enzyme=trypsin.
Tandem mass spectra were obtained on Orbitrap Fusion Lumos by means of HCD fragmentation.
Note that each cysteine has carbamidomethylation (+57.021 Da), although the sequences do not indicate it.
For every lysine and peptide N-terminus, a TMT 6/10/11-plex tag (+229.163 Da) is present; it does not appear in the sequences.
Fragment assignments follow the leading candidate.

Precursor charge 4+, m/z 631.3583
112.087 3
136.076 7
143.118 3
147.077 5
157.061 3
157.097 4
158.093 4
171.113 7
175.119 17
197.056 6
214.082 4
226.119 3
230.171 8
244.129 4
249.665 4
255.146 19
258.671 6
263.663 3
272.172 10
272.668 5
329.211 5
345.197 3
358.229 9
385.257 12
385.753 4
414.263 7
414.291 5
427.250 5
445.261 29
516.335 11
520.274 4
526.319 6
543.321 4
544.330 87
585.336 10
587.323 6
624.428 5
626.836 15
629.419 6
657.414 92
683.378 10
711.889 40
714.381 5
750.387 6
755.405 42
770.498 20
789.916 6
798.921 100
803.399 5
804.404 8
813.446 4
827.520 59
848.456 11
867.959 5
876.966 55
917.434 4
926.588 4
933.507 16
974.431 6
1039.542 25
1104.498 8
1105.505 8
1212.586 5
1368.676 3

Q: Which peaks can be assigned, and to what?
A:
m/z 798.92: y15²⁺
m/z 657.41: b4
m/z 544.33: b3
m/z 827.52: b6
m/z 876.97: y17²⁺
m/z 755.41: y14²⁺
m/z 711.89: y13²⁺
m/z 445.26: b2
m/z 1039.54: y9
m/z 770.50: b5
m/z 255.15: y2-NH3
m/z 175.12: y1
m/z 933.51: y18²⁺
m/z 626.84: y11²⁺
m/z 385.26: y3
m/z 848.46: y16²⁺
m/z 516.34: a3
m/z 683.38: y12²⁺
m/z 585.34: y5
m/z 272.17: y2
m/z 358.23: b1
m/z 230.17: tag ion
m/z 171.11: int. LG
m/z 629.42: a4
m/z 789.92: y15-H2O²⁺
m/z 526.32: b3-H2O
m/z 427.25: b2-H2O
m/z 867.96: y17-H2O²⁺
m/z 714.38: y6
m/z 813.45: y7
m/z 244.13: int. GVS
m/z 158.09: y1-NH3
m/z 157.10: int. GV
m/z 520.27: y9²⁺
m/z 926.59: b7
m/z 226.12: int. GVS-H2O
m/z 143.12: int. LG-CO
m/z 112.09: R-NH3 immonium

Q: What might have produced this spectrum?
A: {"QSVILGVSSGLGRPEVEAELPR": "99%"}

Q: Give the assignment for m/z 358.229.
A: mz=358.229; ion=b1; description=the first residue (Q), charge 1+

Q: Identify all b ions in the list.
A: b1, b2, b3, b4, b5, b6 and b7.

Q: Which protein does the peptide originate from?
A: Transcription termination/antitermination protein NusA (nusA, Q31LL7), residues 165 to 186; the same sequence is also encoded elsewhere (other genes: 1).